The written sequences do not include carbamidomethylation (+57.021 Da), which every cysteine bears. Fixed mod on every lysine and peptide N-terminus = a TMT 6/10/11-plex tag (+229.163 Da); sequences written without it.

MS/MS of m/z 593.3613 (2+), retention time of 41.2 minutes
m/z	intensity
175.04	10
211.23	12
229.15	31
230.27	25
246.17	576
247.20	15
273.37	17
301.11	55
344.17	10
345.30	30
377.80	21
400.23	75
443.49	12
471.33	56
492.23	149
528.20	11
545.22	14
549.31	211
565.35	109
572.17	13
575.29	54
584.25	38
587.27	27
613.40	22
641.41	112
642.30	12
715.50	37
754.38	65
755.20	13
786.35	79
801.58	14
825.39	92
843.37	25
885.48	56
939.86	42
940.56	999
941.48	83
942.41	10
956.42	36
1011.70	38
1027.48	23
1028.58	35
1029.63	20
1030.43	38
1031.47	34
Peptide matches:
- AVAGLLADAR (prob. 0.99)
Formula: C49[13C]4H93N14[15N]O15
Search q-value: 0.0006
Precursor neutral mass: 1184.708 Da
Stretches of unproven order: G4-L5
Assignments: 246.17 -> y2, 715.50 -> y7, 786.35 -> y8, 885.48 -> y9, 301.11 -> b1, 400.23 -> b2, 471.33 -> b3, 641.41 -> b5, 754.38 -> b6, 825.39 -> b7, 940.56 -> b8, 1011.70 -> b9, 229.15 -> y2-NH3, 613.40 -> a5, 584.25 -> precursor-H2O²⁺, 642.30 -> b5 iso1, 755.20 -> b6 iso1, 941.48 -> b8 iso1

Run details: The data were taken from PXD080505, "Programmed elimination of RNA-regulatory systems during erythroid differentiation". The study's record names Homo sapiens and Mus musculus. Conditions of this sample: material: sorted blood reticulocytes; method: TMT multiplexed, SPS-MS3 with FAIMS; fraction: BPRP fraction 10. The proteins had been digested by trypsin. MS/MS fragmentation: CID. Fragments were measured at unit resolution, so match them within 0.5 m/z.